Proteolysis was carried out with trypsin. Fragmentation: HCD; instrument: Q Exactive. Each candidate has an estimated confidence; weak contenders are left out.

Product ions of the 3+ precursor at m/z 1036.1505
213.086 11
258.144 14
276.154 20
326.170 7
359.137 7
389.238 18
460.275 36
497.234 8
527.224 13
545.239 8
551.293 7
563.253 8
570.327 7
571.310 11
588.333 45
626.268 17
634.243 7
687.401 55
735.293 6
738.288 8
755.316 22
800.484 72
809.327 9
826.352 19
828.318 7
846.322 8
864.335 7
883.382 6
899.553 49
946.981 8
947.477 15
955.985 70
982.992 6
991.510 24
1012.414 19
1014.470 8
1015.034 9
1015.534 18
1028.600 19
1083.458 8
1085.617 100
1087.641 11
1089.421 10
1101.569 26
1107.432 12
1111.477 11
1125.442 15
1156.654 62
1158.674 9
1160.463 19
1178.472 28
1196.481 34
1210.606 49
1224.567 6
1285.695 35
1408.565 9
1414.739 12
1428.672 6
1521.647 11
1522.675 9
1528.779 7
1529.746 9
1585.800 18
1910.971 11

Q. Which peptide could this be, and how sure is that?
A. GMSTSVGDEGGFAPDLGNEEAGEVLVQAIEK - 99%

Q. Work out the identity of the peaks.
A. 276.154 [y2+ +EK], 389.238 [y3+ +I], 460.275 [y4+ +A], 588.333 [y5+ +Q], 687.401 [y6+ +V], 800.484 [y7+ +L], 899.553 [y8+ +V], 1028.600 [y9+ +E], 1085.617 [y10+ +G], 1156.654 [y11+ +A], 1285.695 [y12+ +E], 1414.739 [y13+ +E], 1528.779 [y14+ +N], 1585.800 [y15+ +G], 1910.971 [y18+ +PDL], 955.985 [y18++], 991.510 [y19++ +A], 563.253 [b6+], 735.293 [b8+ +GD], 864.335 [b9+ +E], 1125.442 [b12+ +GGF], 1196.481 [b13+ +A], 1408.565 [b15+ +PD], 1521.647 [b16+ +L], 258.144 [y2-H2O+], 570.327 [y5-H2O+], 571.310 [y5-NH3+], 946.981 [y18-H2O++], 947.477 [y18-NH3++], 982.992 [y19-NH3++], 359.137 [b4-H2O+], 545.239 [b6-H2O+], 846.322 [b9-H2O+], 1107.432 [b12-H2O+], 1178.472 [b13-H2O+], 213.086 [internal PD], 326.170 [internal PDL], 497.234 [internal PDLGN]

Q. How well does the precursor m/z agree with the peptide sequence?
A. The expected m/z is 1036.1556, making the error -4.9 ppm.